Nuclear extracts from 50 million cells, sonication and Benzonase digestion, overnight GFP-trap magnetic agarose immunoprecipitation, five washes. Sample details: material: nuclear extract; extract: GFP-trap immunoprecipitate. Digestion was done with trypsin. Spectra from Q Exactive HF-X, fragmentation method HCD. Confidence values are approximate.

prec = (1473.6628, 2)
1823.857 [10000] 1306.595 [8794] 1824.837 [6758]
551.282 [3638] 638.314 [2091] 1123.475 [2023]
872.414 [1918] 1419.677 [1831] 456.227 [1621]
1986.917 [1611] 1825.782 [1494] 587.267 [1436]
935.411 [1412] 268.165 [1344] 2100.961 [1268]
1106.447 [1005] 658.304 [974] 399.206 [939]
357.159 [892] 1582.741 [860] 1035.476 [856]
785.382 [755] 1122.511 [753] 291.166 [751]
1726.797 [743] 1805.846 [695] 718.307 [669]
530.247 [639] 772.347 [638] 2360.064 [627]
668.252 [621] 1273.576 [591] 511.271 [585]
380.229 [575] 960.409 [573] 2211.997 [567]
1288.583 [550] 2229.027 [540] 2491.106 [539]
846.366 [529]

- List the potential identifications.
  - GMPAVMMQNYPGSYLPSSYSFSPYGSK (very strong)

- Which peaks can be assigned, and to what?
  y3 (291.166), y5 (551.282), y6 (638.314), y7 (785.382), y8 (872.414), y9 (1035.476), y10 (1122.511), y12 (1306.595), y13 (1419.677), y14 (1582.741), y16 (1726.797), y17 (1823.857), y18 (1986.917), y19 (2100.961), y20 (2229.027), y21 (2360.064), y22 (2491.106), b4 (357.159), b5 (456.227), b6 (587.267), b7 (718.307), b8 (846.366), b9 (960.409), b10 (1123.475), y12-H2O (1288.583), y17-H2O (1805.846), y20-NH3 (2211.997), b10-NH3 (1106.447), internal PAV (268.165), internal MPAV (399.206), internal PAVMM (530.247), internal PAVMMQ (658.304)

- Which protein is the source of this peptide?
  Zinc finger protein 609 (Znf609, Q8BZ47), residues 1248 to 1274; it is shared, with other genes numbering 1.

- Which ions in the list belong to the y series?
  y3, y5, y6, y7, y8, y9, y10, y12, y13, y14, y16, y17, y18, y19, y20, y21 and y22.